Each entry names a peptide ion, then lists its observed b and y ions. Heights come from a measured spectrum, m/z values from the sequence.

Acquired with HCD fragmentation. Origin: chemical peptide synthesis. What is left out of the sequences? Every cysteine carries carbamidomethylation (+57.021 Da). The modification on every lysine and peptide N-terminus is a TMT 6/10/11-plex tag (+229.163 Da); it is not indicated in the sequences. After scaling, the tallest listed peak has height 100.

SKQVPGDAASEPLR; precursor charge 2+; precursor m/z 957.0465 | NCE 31
175.12;18 y1
288.20;1 y2
317.20;4 b1
385.26;43 y3
514.30;3 y4
585.85;5 b7^2+
601.33;2 y5
621.37;2 b8^2+
656.88;3 b9^2+
672.37;3 y6
674.46;10 b2
743.40;100 y7
764.92;9 b11^2+
798.95;9 y13^2+
802.52;25 b3
813.45;2 b12^2+
858.43;2 y8
869.99;6 b13^2+
901.59;48 b4
915.45;2 y9
1012.51;46 y10
1055.66;2 b6
1111.57;10 y11
1170.69;72 b7
1239.63;6 y12
1241.73;4 b8
1312.76;5 b9
1399.79;2 b10
1528.84;19 b11
1596.89;1 y13

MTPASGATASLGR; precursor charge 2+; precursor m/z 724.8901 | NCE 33
175.12;27 y1
232.14;5 y2
345.22;5 y3
361.21;91 b1
432.26;6 y4
462.26;100 b2
494.26;5 y11^2+
503.29;5 y5
544.79;5 y12^2+
604.34;5 y6
630.35;10 b4
675.38;2 y7
717.38;12 b5
732.40;10 y8
774.40;6 b6
819.43;9 y9
845.44;10 b7
890.47;5 y10
946.49;5 b8
987.52;80 y11
1017.52;6 b9
1088.57;33 y12
1104.56;5 b10
1217.64;2 b11
1274.66;6 b12

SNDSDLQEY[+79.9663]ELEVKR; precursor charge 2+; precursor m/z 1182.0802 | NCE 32
175.12;33 y1
317.20;14 b1
431.25;15 b2
532.38;16 y2
546.27;100 b3
631.45;31 y3
633.30;7 b4
748.33;92 b5
760.49;12 y4
808.42;18 y10^2+
861.42;18 b6
873.57;21 y5
909.45;23 y12^2+
989.47;16 b7
1002.61;6 y6
1023.98;9 y14^2+
1095.02;29 b14^2+
1118.52;31 b8
1245.64;14 y7
1615.83;36 y10
1732.72;7 b12
1817.89;24 y12
1831.78;6 b13